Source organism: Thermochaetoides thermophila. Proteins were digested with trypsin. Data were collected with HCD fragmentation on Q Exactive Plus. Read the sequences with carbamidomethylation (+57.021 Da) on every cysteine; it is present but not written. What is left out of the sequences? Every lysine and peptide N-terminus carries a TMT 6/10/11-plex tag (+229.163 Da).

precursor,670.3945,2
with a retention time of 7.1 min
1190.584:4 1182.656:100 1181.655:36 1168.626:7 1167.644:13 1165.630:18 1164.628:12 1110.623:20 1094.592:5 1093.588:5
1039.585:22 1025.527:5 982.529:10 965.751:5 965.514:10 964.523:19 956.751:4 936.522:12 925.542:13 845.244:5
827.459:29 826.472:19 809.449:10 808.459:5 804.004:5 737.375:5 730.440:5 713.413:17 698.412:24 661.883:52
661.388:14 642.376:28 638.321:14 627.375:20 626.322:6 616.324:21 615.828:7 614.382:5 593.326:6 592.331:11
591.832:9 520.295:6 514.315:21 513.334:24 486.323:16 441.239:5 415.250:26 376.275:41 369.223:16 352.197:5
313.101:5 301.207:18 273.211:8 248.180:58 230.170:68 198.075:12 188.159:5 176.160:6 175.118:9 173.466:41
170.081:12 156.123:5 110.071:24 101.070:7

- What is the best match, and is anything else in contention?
  ANVQANHK
Confidence: 0.99

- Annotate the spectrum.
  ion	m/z
immonium Q	101.07
immonium H	110.07
cleaved tag	230.17
a(1)+	273.21
b(1)+	301.21
y(1)+	376.28
b(2)+	415.25
a(3)+	486.32
y(2)+	513.33
b(3)+	514.32
y(7)++	520.30
a(4)+	614.38
y(3)+	627.38
b(4)+	642.38
prec-H2O++	661.39
prec-NH3++	661.88
y(4)+	698.41
b(5)+	713.41
b(6)-H2O+	809.45
y(5)+	826.47
b(6)+	827.46
y(6)+	925.54
a(7)+	936.52
b(7)+	964.52
y(7)+	1039.59

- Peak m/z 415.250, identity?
  Ion b(2)+ is the peak at m/z 415.250: the first 2 residues (AN), charge 1+.

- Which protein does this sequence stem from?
  Beta-glucosidase cel3A (CTHT_0064940, G0SG40, Chaetomium thermophilum), residues 339 to 346.

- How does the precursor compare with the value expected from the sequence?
  The computed m/z is 670.3960; the error is therefore -2.2 ppm.